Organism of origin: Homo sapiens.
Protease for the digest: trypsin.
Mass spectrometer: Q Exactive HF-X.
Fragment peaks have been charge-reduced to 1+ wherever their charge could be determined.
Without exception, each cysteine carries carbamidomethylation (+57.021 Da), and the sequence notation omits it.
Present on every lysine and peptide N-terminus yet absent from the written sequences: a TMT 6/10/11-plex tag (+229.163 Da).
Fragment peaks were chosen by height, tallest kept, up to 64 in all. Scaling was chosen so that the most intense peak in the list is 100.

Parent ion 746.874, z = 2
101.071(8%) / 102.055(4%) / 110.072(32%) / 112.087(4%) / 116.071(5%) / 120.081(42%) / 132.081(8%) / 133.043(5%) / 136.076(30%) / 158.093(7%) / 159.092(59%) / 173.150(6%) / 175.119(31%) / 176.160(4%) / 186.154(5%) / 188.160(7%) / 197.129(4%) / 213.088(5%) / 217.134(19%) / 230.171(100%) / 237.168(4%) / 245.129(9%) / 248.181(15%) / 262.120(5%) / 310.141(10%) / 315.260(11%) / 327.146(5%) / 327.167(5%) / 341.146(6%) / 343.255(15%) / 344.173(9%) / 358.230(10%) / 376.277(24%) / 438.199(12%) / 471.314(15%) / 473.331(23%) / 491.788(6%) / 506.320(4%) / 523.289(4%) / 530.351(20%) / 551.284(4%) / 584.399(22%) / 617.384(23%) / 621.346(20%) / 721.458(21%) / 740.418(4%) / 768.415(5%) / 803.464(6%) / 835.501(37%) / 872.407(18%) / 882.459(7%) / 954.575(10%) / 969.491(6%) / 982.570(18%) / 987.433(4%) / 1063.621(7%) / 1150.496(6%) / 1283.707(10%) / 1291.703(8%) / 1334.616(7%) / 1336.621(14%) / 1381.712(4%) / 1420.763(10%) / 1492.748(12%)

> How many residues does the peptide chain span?
Residues: 9.

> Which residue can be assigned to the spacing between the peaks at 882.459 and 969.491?
That is a gap of 87.032, so it matches serine (S) (residue mass 87.032).

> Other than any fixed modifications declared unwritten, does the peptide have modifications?
None to report.

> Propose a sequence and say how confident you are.
#1 LYDFNSYWR: 99%

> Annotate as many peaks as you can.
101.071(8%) none / 102.055(4%) none / 110.072(32%) none / 112.087(4%) Imm-R-NH3 / 116.071(5%) none / 120.081(42%) Imm-F / 132.081(8%) none / 133.043(5%) none / 136.076(30%) Imm-Y / 158.093(7%) y_1-NH3+ / 159.092(59%) Imm-W / 173.150(6%) none / 175.119(31%) y_1+ / 176.160(4%) none / 186.154(5%) none / 188.160(7%) none / 197.129(4%) none / 213.088(5%) none / 217.134(19%) none / 230.171(100%) tag ion / 237.168(4%) none / 245.129(9%) none / 248.181(15%) none / 262.120(5%) none / 310.141(10%) none / 315.260(11%) a_1+ / 327.146(5%) none / 327.167(5%) none / 341.146(6%) none / 343.255(15%) b_1+ / 344.173(9%) y_2-NH3+ / 358.230(10%) none / 376.277(24%) none / 438.199(12%) none / 471.314(15%) none / 473.331(23%) none / 491.788(6%) none / 506.320(4%) b_2+ / 523.289(4%) none / 530.351(20%) none / 551.284(4%) none / 584.399(22%) none / 617.384(23%) none / 621.346(20%) b_3+ / 721.458(21%) none / 740.418(4%) a_4+ / 768.415(5%) b_4+ / 803.464(6%) none / 835.501(37%) none / 872.407(18%) y_6+ / 882.459(7%) b_5+ / 954.575(10%) none / 969.491(6%) b_6+ / 982.570(18%) none / 987.433(4%) y_7+ / 1063.621(7%) none / 1150.496(6%) y_8+ / 1283.707(10%) none / 1291.703(8%) none / 1334.616(7%) none / 1336.621(14%) none / 1381.712(4%) none / 1420.763(10%) none / 1492.748(12%) parent+

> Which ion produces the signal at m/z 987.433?
What appears at m/z 987.433 is y_7+, namely the last 7 residues (DFNSYWR), charge 1+.

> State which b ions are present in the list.
b1, b2, b3, b4, b5 and b6.

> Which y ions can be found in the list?
y1, y6, y7 and y8.

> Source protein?
Iduronate 2-sulfatase (IDS, P22304), residues 102 to 110.